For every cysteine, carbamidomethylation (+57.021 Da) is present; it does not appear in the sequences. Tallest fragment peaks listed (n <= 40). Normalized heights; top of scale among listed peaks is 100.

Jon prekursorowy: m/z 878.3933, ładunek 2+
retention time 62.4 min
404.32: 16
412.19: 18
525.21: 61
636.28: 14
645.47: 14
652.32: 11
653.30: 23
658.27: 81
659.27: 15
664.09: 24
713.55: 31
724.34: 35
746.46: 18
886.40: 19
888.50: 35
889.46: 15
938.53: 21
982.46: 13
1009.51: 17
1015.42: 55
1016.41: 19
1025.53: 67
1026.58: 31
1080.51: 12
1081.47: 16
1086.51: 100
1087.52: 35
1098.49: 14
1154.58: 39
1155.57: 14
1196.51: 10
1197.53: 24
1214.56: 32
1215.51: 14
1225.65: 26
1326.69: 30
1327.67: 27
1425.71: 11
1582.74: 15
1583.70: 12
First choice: QGENLQAEEVSQESAH
Certainty: 0.90
Competing matches: none
Mods: none; Elemental formula: C70H110N22O31; Calculated mass: 1754.7707 Da; Precursor mass error: +0.7 ppm; Intensity explained: 61%; Backbone bonds with an ion: 6 of 15; Source protein: Peptidase (B9G79_12430, A0A1Z3NA32); Location: 274-289; Residues the ladder does not order: Q1-N4, E9-V10, S11-H16
Peak annotations: 658.27 is y6, 886.40 is y8, 1015.42 is y9, 1086.51 is y10, 1214.56 is y11, 1327.67 is y12, 1098.49 is b10, 1196.51 is y11-H2O, 1197.53 is y11-NH3, 412.19 is b4-NH3, 525.21 is b5-NH3, 652.32 is b6-H2O, 653.30 is b6-NH3, 724.34 is b7-NH3, 982.46 is b9-NH3, 1080.51 is b10-H2O, 1081.47 is b10-NH3, 1425.71 is b13-NH3, 1582.74 is b15-H2O, 659.27 is y6 13C, 1016.41 is y9 13C, 1087.52 is y10 13C, 1215.51 is y11 13C

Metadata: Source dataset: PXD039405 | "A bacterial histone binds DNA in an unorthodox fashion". Conditions of this sample: organism: Bdellovibrio bacteriovorus; material: cells; extract: sucrose gradient top fraction (soluble cytosolic proteins); method: LTQ Orbitrap Velos, CID, 120 min stepped gradient. Digestion of the proteins employed trypsin. The spectra were recorded with CID fragmentation. Fragment m/z values are accurate only to about 0.5.